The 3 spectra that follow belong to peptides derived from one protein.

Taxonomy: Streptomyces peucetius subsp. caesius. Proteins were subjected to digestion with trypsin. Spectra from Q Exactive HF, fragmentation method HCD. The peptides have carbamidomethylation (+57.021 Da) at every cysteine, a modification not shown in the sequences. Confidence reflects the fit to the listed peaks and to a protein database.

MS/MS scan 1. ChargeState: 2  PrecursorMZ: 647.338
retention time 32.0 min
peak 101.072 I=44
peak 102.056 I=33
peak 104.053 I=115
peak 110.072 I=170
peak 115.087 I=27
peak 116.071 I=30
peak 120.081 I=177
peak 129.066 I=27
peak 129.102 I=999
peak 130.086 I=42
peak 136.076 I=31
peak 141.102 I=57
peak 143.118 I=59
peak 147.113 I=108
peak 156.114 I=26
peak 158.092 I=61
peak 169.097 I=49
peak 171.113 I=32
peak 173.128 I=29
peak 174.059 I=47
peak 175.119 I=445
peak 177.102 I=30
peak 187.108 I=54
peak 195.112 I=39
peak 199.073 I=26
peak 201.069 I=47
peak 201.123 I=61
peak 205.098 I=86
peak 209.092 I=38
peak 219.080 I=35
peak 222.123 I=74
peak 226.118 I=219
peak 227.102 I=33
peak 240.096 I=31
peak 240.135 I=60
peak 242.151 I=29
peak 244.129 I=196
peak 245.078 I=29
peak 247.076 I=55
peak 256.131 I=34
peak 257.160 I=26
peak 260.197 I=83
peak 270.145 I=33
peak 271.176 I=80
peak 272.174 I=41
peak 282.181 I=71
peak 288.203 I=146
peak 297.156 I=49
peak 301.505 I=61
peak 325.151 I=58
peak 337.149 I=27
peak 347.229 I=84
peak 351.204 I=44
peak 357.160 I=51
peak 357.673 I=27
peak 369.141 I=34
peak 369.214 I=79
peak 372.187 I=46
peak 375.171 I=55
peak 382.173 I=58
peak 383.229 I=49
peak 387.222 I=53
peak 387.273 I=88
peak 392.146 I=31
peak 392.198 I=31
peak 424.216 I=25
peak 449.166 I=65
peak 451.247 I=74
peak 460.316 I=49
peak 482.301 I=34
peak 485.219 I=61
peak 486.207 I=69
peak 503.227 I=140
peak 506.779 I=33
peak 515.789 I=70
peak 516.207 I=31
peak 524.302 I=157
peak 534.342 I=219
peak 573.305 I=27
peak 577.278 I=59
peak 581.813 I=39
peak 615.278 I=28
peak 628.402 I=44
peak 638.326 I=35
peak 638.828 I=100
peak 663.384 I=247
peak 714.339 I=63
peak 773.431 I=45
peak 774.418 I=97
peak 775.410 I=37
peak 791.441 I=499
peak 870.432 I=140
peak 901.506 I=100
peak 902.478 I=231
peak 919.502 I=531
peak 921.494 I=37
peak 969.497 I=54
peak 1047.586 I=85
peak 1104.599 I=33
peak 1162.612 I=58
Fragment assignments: 101.072 imm Q; 102.056 imm E; 104.053 imm M; 120.081 imm F; 158.092 y1-NH3; 175.119 y1; 219.080 a2; 244.129 int DK; 247.076 b2; 257.160 int KQ; 271.176 y2-NH3; 288.203 y2; 357.160 b3-H2O; 372.187 int DKQ; 375.171 b3; 387.222 y6-H2O++; 387.273 y3; 451.247 y7-H2O++; 485.219 b4-H2O; 486.207 b4-NH3; 503.227 b4; 515.789 y8-NH3++; 524.302 y8++; 534.342 y4; 573.305 y9-NH3++; 581.813 y9++; 638.326 precursor-H2O++; 638.828 precursor-NH3++; 663.384 y5; 773.431 y6-H2O; 774.418 y6-NH3; 791.441 y6; 902.478 y7-NH3; 919.502 y7; 1047.586 y8; 1162.612 y9
Best candidate: MDKQQEFVLR (confidence 0.99)

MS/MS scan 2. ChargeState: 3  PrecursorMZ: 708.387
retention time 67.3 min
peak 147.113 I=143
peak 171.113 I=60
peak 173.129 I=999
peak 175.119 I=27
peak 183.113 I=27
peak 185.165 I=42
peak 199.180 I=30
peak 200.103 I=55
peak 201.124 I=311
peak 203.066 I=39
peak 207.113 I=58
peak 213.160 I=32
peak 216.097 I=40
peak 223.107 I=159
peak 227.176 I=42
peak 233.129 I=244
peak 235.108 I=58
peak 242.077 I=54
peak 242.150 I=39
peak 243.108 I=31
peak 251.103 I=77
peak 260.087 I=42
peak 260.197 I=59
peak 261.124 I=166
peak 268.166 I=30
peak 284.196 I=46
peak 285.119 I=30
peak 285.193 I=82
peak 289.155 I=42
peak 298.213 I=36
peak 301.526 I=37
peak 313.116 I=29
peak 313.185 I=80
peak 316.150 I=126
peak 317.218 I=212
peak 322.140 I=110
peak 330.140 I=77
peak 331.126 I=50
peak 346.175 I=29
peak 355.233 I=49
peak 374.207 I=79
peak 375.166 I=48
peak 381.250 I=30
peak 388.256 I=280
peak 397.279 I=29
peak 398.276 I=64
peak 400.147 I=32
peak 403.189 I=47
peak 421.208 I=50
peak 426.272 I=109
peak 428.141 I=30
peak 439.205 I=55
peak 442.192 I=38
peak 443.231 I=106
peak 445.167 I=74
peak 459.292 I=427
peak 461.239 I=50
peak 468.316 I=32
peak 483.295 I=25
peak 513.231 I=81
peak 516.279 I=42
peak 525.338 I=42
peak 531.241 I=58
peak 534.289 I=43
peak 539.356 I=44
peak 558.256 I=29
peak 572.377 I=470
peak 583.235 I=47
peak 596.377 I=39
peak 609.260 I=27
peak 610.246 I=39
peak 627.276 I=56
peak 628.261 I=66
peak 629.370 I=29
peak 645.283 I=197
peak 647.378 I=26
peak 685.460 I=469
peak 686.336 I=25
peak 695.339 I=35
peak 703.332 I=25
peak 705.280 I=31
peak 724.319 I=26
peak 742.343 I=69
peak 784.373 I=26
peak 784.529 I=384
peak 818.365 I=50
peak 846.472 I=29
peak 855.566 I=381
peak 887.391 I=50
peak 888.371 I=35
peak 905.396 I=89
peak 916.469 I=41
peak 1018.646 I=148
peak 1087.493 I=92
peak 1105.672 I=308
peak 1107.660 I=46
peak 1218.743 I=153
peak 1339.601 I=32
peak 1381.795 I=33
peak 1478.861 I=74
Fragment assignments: 147.113 y1; 171.113 int AV; 173.129 a2; 183.113 b2-H2O; 185.165 int VL-CO; 199.180 int LL-CO; 200.103 int AAG; 201.124 b2; 203.066 int DS; 207.113 int YA-CO; 213.160 int VL; 216.097 int SGA; 223.107 int SY-CO; 227.176 int LL; 233.129 int PY-CO; 235.108 int YA; 242.077 int DSG-H2O; 242.150 int AGL; 243.108 int GAN; 251.103 int SY; 260.087 int DSG; 260.197 y2; 261.124 int PY; 284.196 int AVL; 298.213 int LLA; 313.185 int LAAG; 316.150 b3; 317.218 y3; 322.140 int SYA; 330.140 int SGAN; 331.126 int DSGA; 374.207 int PYL; 375.166 int NPY; 388.256 y4; 397.279 int AVLL; 421.208 int SYAV; 442.192 b5-H2O; 459.292 y5; 461.239 int PYLS; 513.231 b6-H2O; 531.241 b6; 572.377 y6; 627.276 b7-H2O; 628.261 b7-NH3; 645.283 b7; 685.460 y7; 695.339 int PYLSYA; 724.319 b8-H2O; 742.343 b8; 784.529 y8; 855.566 y9; 887.391 b9-H2O; 888.371 b9-NH3; 905.396 b9; 1218.743 y12; 1478.861 y14
Best candidate: SLDSGANPYLSYAVLLAAGLK (confidence 0.99)

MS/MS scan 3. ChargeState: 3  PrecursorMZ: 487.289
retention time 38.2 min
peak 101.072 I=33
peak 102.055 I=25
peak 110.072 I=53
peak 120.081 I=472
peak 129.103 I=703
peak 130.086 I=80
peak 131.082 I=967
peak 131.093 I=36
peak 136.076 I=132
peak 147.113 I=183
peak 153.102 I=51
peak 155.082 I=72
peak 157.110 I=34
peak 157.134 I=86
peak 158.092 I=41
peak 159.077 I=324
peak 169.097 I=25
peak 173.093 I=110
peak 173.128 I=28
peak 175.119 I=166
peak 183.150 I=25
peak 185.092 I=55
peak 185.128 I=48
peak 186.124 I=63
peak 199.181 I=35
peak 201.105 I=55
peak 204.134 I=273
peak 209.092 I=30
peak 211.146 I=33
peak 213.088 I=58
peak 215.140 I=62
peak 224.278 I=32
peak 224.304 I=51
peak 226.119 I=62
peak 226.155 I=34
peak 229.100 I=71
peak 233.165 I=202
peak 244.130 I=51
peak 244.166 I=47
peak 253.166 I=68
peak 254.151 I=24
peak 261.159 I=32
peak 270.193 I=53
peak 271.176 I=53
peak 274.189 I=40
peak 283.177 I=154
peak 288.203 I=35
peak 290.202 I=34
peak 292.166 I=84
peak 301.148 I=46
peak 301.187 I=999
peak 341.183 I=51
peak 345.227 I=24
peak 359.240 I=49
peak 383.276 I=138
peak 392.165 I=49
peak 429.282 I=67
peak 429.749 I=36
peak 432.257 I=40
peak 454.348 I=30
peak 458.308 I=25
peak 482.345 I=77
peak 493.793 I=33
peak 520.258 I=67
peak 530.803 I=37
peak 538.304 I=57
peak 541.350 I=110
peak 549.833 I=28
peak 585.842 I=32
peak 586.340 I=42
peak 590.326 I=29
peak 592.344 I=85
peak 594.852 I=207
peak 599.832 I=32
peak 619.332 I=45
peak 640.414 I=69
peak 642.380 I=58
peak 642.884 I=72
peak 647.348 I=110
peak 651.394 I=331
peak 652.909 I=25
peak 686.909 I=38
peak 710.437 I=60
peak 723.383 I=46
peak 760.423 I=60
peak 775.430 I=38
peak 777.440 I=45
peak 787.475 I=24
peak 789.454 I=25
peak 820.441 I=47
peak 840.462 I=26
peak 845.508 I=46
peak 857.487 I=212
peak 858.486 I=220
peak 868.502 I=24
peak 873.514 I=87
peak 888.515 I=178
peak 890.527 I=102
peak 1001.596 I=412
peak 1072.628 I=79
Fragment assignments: 129.103 y1-H2O; 130.086 y1-NH3; 131.082 a2; 136.076 imm Y; 147.113 y1; 155.082 int PG; 157.134 int AL-CO; 159.077 b2; 185.128 int AL; 186.124 y2-H2O; 201.105 int PM-CO; 204.134 y2; 226.155 int KP; 229.100 int PM; 244.166 a3; 254.151 b3-H2O; 270.193 int IR; 271.176 b5++; 283.177 y3-H2O; 292.166 int YK; 301.187 y3; 383.276 int LIR; 392.165 int PMY; 429.282 y4; 482.345 int LIRV; 520.258 int PMYK; 538.304 y9++; 541.350 b5; 586.340 y10-NH3++; 592.344 y5; 594.852 y10++; 640.414 b6; 642.884 y11-NH3++; 651.394 y11++; 686.909 y12++; 723.383 y6; 820.441 y7; 868.502 b8
Best candidate: SALIRVPMYKPGK (confidence 0.99)

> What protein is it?
Glutamine synthetase family protein (OGH68_09860, A0ABY6I7N5).

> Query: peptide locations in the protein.
MDKQQEFVLR (1-10), SALIRVPMYKPGK (323-335), SLDSGANPYLSYAVLLAAGLK (345-365).

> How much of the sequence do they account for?
Out of 453 residues, 44; that is 10%.